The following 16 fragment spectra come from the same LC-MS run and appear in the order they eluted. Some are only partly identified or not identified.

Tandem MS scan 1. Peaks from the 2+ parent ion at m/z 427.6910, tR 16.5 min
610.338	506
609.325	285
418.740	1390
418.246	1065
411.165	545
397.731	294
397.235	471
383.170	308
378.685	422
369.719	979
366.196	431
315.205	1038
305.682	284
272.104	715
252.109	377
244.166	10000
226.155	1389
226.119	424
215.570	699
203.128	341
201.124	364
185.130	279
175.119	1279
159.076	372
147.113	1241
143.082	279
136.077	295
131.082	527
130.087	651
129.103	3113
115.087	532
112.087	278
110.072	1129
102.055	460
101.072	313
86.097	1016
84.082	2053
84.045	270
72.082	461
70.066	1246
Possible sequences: unidentified

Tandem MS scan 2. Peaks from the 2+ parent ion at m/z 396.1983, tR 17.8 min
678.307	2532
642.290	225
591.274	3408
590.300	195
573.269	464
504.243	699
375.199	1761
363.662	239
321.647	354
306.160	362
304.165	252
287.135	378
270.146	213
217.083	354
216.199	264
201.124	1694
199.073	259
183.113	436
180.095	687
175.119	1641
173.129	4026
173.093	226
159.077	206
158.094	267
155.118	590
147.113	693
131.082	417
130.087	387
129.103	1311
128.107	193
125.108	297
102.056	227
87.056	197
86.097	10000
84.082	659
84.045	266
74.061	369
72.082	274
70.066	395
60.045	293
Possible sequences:
#1 LSSEAER (98%)
Protein match: Insulysin (Esi_0007_0230, D8LRX2)
Fragment matches:
678.307	2532 [y6]
642.290	225 [?]
591.274	3408 [y5]
590.300	195 [?]
573.269	464 [y5-H2O]
504.243	699 [y4]
375.199	1761 [y3]
363.662	239 [?]
321.647	354 [?]
306.160	362 [?]
304.165	252 [y2]
287.135	378 [y2-NH3]
270.146	213 [b3-H2O]
217.083	354 [int(SE)]
216.199	264 [?]
201.124	1694 [b2]
199.073	259 [int(SE-H2O)]
183.113	436 [b2-H2O]
180.095	687 [?]
175.119	1641 [y1]
173.129	4026 [a2]
173.093	226 [?]
159.077	206 [?]
158.094	267 [y1-NH3]
155.118	590 [?]
147.113	693 [?]
131.082	417 [?]
130.087	387 [?]
129.103	1311 [?]
128.107	193 [?]
125.108	297 [?]
102.056	227 [immonium E]
87.056	197 [?]
86.097	10000 [immonium L/I]
84.082	659 [?]
84.045	266 [immonium E-H2O]
74.061	369 [?]
72.082	274 [?]
70.066	395 [?]
60.045	293 [immonium S]

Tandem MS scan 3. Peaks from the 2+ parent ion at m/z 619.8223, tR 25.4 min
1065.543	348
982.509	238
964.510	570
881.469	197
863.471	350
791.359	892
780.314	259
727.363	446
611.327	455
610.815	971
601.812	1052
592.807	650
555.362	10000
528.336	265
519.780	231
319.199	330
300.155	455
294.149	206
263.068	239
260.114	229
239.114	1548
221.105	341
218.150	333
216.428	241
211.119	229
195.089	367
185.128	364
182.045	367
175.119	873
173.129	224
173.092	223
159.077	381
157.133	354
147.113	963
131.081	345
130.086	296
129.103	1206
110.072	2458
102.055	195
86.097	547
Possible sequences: no peptide assigned

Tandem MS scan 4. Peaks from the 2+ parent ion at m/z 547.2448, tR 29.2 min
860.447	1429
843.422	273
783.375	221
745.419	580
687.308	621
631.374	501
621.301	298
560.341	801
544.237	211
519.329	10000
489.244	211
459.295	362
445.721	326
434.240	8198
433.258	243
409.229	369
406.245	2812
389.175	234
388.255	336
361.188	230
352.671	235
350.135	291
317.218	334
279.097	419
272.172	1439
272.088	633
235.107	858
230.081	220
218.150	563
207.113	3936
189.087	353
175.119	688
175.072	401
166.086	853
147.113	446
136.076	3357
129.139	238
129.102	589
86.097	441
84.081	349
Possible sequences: no confident match
A peptide near this m/z would explain some peaks: AYDNATAAVAK (2+), giving 147.113 y1 | 218.150 y2 | 235.107 b2 | 317.218 y3 | 350.135 b3 | 388.255 y4 | 459.295 y5 | 560.341 y6 | 631.374 y7 | 745.419 y8 | 860.447 y9

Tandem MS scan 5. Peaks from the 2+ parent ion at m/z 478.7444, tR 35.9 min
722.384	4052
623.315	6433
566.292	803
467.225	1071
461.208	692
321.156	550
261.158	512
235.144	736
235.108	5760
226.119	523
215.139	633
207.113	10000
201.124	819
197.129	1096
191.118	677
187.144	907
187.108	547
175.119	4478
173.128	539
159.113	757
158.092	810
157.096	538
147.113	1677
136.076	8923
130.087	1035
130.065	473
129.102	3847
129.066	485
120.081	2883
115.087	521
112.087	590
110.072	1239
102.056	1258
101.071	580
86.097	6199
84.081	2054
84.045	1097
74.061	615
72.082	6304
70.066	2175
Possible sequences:
#1 AYVGVYER (90%)
Protein match: TLDc domain-containing protein (Esi_0010_0088, D8LBZ9)
Fragment matches:
722.384	4052 [y6]
623.315	6433 [y5]
566.292	803 [y4]
467.225	1071 [y3]
461.208	692 [?]
321.156	550 [?]
261.158	512 [?]
235.144	736 [?]
235.108	5760 [b2]
226.119	523 [?]
215.139	633 [?]
207.113	10000 [a2]
201.124	819 [?]
197.129	1096 [?]
191.118	677 [?]
187.144	907 [?]
187.108	547 [?]
175.119	4478 [y1]
173.128	539 [?]
159.113	757 [?]
158.092	810 [y1-NH3]
157.096	538 [int(VG)]
147.113	1677 [?]
136.076	8923 [immonium Y]
130.087	1035 [?]
130.065	473 [?]
129.102	3847 [int(VG-CO)]
129.066	485 [?]
120.081	2883 [?]
115.087	521 [?]
112.087	590 [immonium R-NH3]
110.072	1239 [?]
102.056	1258 [immonium E]
101.071	580 [?]
86.097	6199 [?]
84.081	2054 [?]
84.045	1097 [immonium E-H2O]
74.061	615 [?]
72.082	6304 [immonium V]
70.066	2175 [?]

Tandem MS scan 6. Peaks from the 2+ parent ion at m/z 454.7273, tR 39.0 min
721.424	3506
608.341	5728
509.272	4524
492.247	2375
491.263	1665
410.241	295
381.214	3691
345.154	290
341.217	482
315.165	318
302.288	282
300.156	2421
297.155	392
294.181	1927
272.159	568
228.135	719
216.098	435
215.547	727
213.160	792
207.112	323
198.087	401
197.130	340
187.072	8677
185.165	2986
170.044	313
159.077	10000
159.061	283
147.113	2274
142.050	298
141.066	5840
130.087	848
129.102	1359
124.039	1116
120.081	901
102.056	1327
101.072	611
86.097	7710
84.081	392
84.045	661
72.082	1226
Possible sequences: no reliable match
A peptide near this m/z would explain some peaks: GELVQSFK (2+), giving 147.113 y1 | 187.072 b2 | 294.181 y2 | 300.156 b3 | 381.214 y3 | 509.272 y4 | 608.341 y5 | 721.424 y6

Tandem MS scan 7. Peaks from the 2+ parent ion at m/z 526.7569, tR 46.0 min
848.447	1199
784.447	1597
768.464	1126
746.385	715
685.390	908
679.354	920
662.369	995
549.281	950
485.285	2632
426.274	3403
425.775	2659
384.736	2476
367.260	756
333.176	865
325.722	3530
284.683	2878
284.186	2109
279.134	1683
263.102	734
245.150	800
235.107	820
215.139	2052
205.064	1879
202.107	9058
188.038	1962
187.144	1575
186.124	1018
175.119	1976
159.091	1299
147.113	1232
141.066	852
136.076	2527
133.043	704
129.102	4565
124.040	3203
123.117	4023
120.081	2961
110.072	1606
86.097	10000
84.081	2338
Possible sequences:
#1 GM(ox)WLM(ox)VQR (60%)
Fragment matches:
848.447	1199 [y6]
784.447	1597 [y6-CH4SO]
768.464	1126 [?]
746.385	715 [?]
685.390	908 [?]
679.354	920 [?]
662.369	995 [y5]
549.281	950 [y4]
485.285	2632 [y4-CH4SO]
426.274	3403 [?]
425.775	2659 [?]
384.736	2476 [?]
367.260	756 [?]
333.176	865 [?]
325.722	3530 [?]
284.683	2878 [?]
284.186	2109 [?]
279.134	1683 [?]
263.102	734 [?]
245.150	800 [?]
235.107	820 [?]
215.139	2052 [?]
205.064	1879 [b2]
202.107	9058 [?]
188.038	1962 [?]
187.144	1575 [?]
186.124	1018 [?]
175.119	1976 [y1]
159.091	1299 [immonium W]
147.113	1232 [?]
141.066	852 [b2-CH4SO]
136.076	2527 [?]
133.043	704 [?]
129.102	4565 [?]
124.040	3203 [?]
123.117	4023 [?]
120.081	2961 [?]
110.072	1606 [?]
86.097	10000 [immonium L/I]
84.081	2338 [?]

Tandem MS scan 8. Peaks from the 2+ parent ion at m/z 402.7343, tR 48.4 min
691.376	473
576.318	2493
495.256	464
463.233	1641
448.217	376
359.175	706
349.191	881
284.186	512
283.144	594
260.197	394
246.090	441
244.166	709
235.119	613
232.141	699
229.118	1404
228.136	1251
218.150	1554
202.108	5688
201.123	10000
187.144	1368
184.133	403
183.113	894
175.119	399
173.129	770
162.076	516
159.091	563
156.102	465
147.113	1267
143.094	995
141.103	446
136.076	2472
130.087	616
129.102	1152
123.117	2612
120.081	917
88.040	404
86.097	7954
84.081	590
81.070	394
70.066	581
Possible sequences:
#1 LSASWLK (60%)
Fragment matches:
691.376	473 [y6]
576.318	2493 [?]
495.256	464 [?]
463.233	1641 [?]
448.217	376 [?]
359.175	706 [?]
349.191	881 [?]
284.186	512 [?]
283.144	594 [?]
260.197	394 [y2]
246.090	441 [?]
244.166	709 [a3]
235.119	613 [?]
232.141	699 [?]
229.118	1404 [?]
228.136	1251 [?]
218.150	1554 [?]
202.108	5688 [?]
201.123	10000 [b2]
187.144	1368 [?]
184.133	403 [?]
183.113	894 [b2-H2O]
175.119	399 [?]
173.129	770 [a2]
162.076	516 [?]
159.091	563 [immonium W]
156.102	465 [?]
147.113	1267 [y1]
143.094	995 [?]
141.103	446 [?]
136.076	2472 [?]
130.087	616 [y1-NH3]
129.102	1152 [y1-H2O]
123.117	2612 [?]
120.081	917 [?]
88.040	404 [?]
86.097	7954 [immonium L/I]
84.081	590 [immonium K-NH3]
81.070	394 [?]
70.066	581 [?]

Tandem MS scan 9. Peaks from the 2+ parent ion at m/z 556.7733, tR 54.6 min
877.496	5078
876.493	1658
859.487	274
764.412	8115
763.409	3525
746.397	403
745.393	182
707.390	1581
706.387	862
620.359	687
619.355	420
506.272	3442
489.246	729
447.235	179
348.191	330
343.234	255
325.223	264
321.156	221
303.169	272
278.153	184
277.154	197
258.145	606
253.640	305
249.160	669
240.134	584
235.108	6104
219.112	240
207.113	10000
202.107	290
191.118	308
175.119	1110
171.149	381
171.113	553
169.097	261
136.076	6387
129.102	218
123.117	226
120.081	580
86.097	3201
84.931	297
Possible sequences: none found
A peptide near this m/z would explain some peaks: AYLGSLPAYR (2+), giving 175.119 y1 | 235.108 b2 | 348.191 b3 | 506.272 y4 | 619.355 y5 | 706.387 y6 | 763.409 y7 | 876.493 y8

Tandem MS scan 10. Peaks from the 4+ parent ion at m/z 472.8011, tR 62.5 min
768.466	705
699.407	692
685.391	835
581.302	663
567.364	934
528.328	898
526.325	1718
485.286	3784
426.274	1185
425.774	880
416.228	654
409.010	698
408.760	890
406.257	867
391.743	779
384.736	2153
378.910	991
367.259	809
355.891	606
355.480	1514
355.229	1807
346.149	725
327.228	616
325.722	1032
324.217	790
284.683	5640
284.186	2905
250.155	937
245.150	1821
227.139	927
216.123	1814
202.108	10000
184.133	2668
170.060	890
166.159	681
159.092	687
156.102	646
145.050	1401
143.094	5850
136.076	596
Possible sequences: none found

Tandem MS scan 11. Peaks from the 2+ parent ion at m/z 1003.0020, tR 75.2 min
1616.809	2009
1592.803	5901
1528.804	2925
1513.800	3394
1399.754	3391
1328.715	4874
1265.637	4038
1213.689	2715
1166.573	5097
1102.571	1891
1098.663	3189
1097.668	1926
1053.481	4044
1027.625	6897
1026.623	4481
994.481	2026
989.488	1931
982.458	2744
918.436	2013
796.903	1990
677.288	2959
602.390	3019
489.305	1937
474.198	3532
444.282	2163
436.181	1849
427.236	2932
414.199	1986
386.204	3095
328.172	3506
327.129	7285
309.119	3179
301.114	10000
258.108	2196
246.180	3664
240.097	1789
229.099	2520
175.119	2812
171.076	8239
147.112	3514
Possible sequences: no peptide assigned

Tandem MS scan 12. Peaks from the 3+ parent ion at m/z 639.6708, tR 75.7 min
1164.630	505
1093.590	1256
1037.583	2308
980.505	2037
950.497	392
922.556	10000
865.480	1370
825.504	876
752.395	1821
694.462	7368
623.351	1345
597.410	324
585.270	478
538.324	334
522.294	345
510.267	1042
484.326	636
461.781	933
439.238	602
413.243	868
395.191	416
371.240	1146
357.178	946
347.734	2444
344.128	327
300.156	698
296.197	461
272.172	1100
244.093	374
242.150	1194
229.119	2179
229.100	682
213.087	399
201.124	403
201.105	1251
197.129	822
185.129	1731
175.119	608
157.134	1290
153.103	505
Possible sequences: not identified
A peptide near this m/z would explain some peaks: GAIDPMPLIVPR (2+), giving 175.119 y1 | 242.150 b3 | 272.172 y2 | 357.178 b4 | 371.240 y3 | 484.326 y4 | 585.270 b6 | 597.410 y5 | 694.462 y6 | 825.504 y7 | 922.556 y8 | 1037.583 y9

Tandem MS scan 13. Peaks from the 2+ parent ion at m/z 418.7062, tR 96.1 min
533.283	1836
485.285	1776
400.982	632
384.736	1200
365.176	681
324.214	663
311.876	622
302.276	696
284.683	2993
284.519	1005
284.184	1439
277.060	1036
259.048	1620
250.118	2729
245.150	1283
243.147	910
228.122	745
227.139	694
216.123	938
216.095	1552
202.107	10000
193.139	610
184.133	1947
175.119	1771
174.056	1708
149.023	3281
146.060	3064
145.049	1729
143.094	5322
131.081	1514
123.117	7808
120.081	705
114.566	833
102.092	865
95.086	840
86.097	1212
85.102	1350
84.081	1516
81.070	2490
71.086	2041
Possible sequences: none found

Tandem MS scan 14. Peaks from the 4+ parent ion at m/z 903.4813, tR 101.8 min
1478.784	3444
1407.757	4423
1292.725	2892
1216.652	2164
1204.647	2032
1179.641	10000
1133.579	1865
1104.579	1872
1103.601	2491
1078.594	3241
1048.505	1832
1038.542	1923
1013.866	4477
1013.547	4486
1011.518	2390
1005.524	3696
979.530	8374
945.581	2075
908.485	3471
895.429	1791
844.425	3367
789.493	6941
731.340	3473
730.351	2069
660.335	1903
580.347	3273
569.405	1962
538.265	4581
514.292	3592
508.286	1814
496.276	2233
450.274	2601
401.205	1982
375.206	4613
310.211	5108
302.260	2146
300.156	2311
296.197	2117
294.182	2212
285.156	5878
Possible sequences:
#1 QGVPVVPGTDGPVTTIEEARDFIEGTGVGYPVIIK (90%)
Protein match: Pyruvate carboxylase (PYC, D8LCR8)
Fragment matches:
1478.784	3444 [?]
1407.757	4423 [?]
1292.725	2892 [?]
1216.652	2164 [?]
1204.647	2032 [y22^2]
1179.641	10000 [?]
1133.579	1865 [b22^2]
1104.579	1872 [b12]
1103.601	2491 [y20^2]
1078.594	3241 [?]
1048.505	1832 [?]
1038.542	1923 [y19-NH3^2]
1013.866	4477 [?]
1013.547	4486 [?]
1011.518	2390 [?]
1005.524	3696 [?]
979.530	8374 [?]
945.581	2075 [y9]
908.485	3471 [?]
895.429	1791 [?]
844.425	3367 [?]
789.493	6941 [y7]
731.340	3473 [?]
730.351	2069 [?]
660.335	1903 [?]
580.347	3273 [b6]
569.405	1962 [y5]
538.265	4581 [?]
514.292	3592 [?]
508.286	1814 [?]
496.276	2233 [?]
450.274	2601 [int(PVVPG)]
401.205	1982 [int(IEGT)]
375.206	4613 [?]
310.211	5108 [?]
302.260	2146 [?]
300.156	2311 [int(IEG)]
296.197	2117 [int(VPV)]
294.182	2212 [?]
285.156	5878 [b3]
Probably mixed in: ITLADITVASALVYPMK (2+), giving 375.206 y3 | 514.292 b5 | 979.530 y9 | 1407.757 y13

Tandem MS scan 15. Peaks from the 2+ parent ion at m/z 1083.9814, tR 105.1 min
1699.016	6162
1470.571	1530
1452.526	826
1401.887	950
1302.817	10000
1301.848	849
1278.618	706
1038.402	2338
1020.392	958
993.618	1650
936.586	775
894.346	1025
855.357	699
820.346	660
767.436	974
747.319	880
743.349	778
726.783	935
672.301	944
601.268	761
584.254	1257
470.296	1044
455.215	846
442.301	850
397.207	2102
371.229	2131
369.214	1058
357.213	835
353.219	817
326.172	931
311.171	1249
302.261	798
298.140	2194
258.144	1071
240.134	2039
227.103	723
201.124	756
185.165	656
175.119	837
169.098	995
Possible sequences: no peptide assigned

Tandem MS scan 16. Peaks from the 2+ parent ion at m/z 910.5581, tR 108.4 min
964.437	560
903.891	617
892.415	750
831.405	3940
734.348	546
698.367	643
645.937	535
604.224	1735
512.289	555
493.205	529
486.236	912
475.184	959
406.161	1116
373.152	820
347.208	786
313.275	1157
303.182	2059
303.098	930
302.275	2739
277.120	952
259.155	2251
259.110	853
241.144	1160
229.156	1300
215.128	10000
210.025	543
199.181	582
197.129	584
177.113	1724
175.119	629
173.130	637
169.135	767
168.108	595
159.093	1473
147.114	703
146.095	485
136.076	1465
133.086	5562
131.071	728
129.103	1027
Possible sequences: not identified

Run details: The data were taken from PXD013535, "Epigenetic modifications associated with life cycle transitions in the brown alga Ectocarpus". The sample originates from Ectocarpus siliculosus. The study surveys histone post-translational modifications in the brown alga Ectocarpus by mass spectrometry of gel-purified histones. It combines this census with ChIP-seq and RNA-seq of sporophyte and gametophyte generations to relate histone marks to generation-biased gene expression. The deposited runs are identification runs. The sample: strain: Ec32; material: histones from isolated nuclei; extract: acid-extracted histones, SDS-PAGE gel band, protease digest. Cleavage enzyme: trypsin. Mass spectrometer: Q Exactive HF-X. Fragmentation method: HCD.